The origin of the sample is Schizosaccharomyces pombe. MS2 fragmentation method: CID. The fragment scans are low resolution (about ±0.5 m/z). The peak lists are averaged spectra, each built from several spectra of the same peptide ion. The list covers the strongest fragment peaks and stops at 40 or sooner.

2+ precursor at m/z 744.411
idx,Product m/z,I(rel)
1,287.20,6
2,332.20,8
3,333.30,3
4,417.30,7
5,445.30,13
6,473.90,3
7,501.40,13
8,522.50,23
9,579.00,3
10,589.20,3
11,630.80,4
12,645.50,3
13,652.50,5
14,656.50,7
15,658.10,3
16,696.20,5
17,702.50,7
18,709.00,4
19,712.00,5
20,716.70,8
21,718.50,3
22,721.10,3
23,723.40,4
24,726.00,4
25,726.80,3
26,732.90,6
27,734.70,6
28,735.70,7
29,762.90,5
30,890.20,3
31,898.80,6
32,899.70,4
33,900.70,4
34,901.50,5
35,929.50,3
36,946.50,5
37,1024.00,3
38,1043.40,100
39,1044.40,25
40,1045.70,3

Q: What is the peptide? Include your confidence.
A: LAFLPPFLPDTEK (confidence 0.99)

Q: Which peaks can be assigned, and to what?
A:
589.20 y5
702.50 y6 +L
946.50 y8 +PF
473.90 y8 2+
1043.40 y9 +P
522.50 y9 2+
579.00 y10 2+ +L
652.50 y11 2+ +F
332.20 b3 +LAF
445.30 b4 +L
929.50 y8-NH3
417.30 a4
1044.40 y9 13C

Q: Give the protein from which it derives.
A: Uncharacterized protein C3F10.06c (SPAC3F10.06c, Q10181), residues 144 to 156.

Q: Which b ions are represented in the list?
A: b3 and b4.

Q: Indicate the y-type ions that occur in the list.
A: y5, y6, y8, y9, y10 and y11.